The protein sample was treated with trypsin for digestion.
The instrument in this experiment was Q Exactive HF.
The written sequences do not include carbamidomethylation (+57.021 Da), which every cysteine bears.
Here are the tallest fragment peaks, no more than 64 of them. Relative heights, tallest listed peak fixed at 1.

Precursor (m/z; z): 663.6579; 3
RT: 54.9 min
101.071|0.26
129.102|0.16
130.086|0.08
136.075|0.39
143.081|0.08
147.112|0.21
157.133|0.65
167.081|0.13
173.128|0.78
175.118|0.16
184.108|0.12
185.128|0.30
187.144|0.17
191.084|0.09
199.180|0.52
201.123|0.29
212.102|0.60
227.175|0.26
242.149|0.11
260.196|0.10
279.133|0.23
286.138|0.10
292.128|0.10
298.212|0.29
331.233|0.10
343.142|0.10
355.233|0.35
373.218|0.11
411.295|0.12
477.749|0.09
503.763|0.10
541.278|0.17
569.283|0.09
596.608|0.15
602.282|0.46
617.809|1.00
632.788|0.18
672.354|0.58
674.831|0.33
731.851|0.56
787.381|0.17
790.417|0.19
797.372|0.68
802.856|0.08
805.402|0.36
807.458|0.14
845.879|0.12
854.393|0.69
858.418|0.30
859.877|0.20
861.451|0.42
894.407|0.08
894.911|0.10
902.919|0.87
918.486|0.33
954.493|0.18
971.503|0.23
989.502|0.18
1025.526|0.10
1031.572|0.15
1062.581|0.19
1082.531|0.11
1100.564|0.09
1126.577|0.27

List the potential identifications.
1. AIPNMNNPMGYAWRPTR [99%]

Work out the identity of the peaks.
136.075 imm(Y)
157.133 a2
175.118 y1
185.128 b2
292.128 internal GYA
343.142 internal PNM
373.218 y3
503.763 y8^2+
569.283 y9^2+
602.282 y15^3+
617.809 y10^2+
674.831 y11^2+
731.851 y12^2+
797.372 y13^2+
845.879 y14-NH3^2+
854.393 y14^2+
894.407 y15-NH3^2+
894.911 y15-NH3^2+ M+1
902.919 y15^2+
Likely interfering peptide: TVTAM(ox)DVVYALK/2 at m/z 663.85, with y1 147.112, b2 201.123, y2 260.196, y3 331.233, y7 807.458, y8 954.493, y9 1025.526, y10 1126.577